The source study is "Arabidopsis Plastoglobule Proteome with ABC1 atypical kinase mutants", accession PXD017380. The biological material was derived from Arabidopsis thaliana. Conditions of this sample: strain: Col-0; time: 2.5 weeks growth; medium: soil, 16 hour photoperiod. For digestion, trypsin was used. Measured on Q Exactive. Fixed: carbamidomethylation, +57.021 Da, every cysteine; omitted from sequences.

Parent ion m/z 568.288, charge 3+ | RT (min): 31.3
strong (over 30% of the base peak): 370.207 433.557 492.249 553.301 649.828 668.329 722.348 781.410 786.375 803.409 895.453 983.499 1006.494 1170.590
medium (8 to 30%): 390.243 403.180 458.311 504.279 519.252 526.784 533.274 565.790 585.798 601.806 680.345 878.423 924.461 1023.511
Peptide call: LQQYFQNLDYDKK
Confidence: high
Alternative assignments: none
Modifications: none; Formula: C78H115N19O24; Monoisotopic mass: 1701.8362 Da; Explained intensity: 63%; Bonds covered: 7 of 12; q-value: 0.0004; Measured neutral mass: 1701.842 Da
Peak assignments: 370.207: b3, 533.274: b4, 553.301: y4, 585.798: y9(2+), 668.329: y5, 680.345: b5, 722.348: y11-H2O(2+), 781.410: y6, 786.375: y12-H2O(2+), 878.423: y7-NH3, 895.453: y7, 1006.494: y8-NH3, 1023.511: y8, 1170.590: y9